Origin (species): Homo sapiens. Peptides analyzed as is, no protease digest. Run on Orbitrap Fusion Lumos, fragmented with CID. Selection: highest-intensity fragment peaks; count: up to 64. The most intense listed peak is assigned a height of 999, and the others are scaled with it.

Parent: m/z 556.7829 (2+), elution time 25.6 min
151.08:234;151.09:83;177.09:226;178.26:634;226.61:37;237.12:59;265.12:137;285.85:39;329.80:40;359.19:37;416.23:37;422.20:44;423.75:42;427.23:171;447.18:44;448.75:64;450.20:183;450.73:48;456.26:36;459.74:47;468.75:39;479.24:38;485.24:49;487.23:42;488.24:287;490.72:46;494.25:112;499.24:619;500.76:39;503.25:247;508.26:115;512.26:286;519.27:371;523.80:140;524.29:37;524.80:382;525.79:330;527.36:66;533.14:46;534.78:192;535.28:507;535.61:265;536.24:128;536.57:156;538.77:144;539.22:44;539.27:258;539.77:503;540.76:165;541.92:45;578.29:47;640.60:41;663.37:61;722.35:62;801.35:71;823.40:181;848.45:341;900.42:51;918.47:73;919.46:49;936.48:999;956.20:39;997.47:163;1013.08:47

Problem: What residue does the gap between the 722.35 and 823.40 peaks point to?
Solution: The gap equals 101.05 and corresponds to threonine (T), which has a residue mass of 101.05.

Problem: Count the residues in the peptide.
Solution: Number of residues: 11.

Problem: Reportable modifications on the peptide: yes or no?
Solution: No, nothing to report.

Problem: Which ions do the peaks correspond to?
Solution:
- 177.09: y2
- 237.12: a2
- 265.12: b2
- 359.19: y8-NH3++
- 422.20: a4
- 450.20: b4
- 459.74: b9-H2O++
- 468.75: b9++
- 503.25: b10-H2O++
- 512.26: b10++
- 535.28: y6
- 578.29: b5
- 663.37: y7
- 722.35: b7
- 823.40: b8
- 848.45: y9
- 918.47: b9-H2O
- 936.48: b9

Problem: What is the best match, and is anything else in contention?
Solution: YTNAKGSTISA
Confidence: secure

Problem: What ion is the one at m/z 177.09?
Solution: At m/z 177.09: y2, corresponding to the last 2 residues (SA), charge 1+.